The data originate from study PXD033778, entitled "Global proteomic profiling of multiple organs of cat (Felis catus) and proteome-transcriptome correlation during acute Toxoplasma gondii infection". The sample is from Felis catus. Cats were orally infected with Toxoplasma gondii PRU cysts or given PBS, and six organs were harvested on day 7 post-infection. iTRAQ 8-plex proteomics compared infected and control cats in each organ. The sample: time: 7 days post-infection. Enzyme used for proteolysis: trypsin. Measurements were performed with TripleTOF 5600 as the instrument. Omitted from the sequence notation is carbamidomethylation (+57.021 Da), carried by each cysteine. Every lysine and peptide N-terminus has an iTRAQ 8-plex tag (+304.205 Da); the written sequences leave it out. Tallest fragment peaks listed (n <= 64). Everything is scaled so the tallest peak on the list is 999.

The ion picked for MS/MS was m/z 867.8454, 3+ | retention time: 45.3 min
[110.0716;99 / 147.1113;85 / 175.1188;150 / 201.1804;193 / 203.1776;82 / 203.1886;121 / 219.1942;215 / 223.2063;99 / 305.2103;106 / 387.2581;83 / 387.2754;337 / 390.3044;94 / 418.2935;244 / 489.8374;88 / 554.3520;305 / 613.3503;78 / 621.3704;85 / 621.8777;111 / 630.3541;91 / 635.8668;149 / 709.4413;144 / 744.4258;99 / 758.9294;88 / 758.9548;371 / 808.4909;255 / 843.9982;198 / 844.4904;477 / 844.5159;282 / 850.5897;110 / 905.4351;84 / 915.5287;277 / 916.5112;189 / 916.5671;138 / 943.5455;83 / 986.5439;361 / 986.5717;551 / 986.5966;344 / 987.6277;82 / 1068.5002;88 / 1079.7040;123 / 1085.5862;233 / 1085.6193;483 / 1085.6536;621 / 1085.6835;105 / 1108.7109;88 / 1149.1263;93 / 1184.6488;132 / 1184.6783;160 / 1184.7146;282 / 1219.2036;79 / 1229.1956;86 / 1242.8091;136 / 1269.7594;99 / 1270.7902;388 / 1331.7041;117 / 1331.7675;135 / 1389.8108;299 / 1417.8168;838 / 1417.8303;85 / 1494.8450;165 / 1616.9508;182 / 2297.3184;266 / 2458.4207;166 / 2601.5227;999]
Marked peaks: 175.1188 [y1 +R] | 387.2754 [y3 +VI] | 630.3541 [y5 +QD] | 844.4904 [y7 +TL] | 915.5287 [y8 +A] | 986.5717 [y9 +A] | 1085.6193 [y10 +V] | 1184.7146 [y11 +V] | 1331.7675 [y12 +F] | 1494.8450 [y13 +Y] | 418.2935 [b1 +L] | 850.5897 [b2 +K] | 489.8374 [b3²⁺ +Q] | 554.3520 [b4²⁺ +E] | 1417.8303 [b6 +YF] | 758.9548 [b7²⁺ +V] | 808.4909 [b8²⁺ +V] | 843.9982 [b9²⁺ +A] | 986.5966 [b12²⁺ +ATL] | 2297.3184 [b15-NH3] | 390.3044 [a1] | 2601.5227 [precursor]
Assignment: LKQEYFVVAATLQDVIR, very strong, 99%
Molecular formula: C106[13C]14H197N29[15N]2O32
Error: -0.3 ppm
Explained intensity: 47%
Bond coverage: 13 of 16
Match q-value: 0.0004
From protein: Alpha-1,4 glucan phosphorylase (PYGL, A0ABI7WQR6)
Residues: 294-310
Protein's organism: Felis catus
Precursor neutral mass: 2600.514 Da
Order not shown by the fragments: T11-L12, Q13-D14, V15-I16